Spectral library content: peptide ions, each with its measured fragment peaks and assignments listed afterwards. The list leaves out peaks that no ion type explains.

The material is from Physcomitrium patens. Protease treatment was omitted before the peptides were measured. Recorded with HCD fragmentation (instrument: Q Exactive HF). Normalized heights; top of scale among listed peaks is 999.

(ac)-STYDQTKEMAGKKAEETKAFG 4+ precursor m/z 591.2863
213.087=208 = b2-H2O
223.108=148 = y2
490.756=81 = y9++
533.765=118 = y19++++
534.015=103 = y19++++ isotope
559.026=277 = y20++++
559.277=358 = y20++++ isotope
583.313=130 = y11++
587.035=81 = precursor-NH3++++
587.285=76 = precursor-NH3++++ isotope
618.652=87 = y17+++
618.833=247 = y12++
618.987=144 = y17+++ isotope
656.995=999 = y18+++
684.352=137 = y13++
711.349=857 = y19+++
745.032=624 = y20+++
748.874=178 = y14++
749.375=191 = y14++ isotope
852.409=124 = y8
995.429=104 = b8
Reliability: 0.99

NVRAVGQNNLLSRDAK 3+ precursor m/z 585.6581
147.113=80 = y1
186.124=86 = a2
201.124=53 = y2-NH3
218.150=357 = y2
420.229=72 = b8++
468.737=63 = b9-NH3++
477.251=144 = b9++
533.792=76 = b10++
540.327=103 = b5
576.311=231 = y5
579.985=253 = precursor-NH3+++
597.348=69 = b6
689.395=438 = y6
725.406=141 = b7
760.901=98 = b14-NH3++
769.414=999 = b14++
802.479=131 = y7
804.931=126 = b15++
839.448=97 = b8
916.521=76 = y8
953.492=164 = b9
1066.572=52 = b10
Reliability: 0.99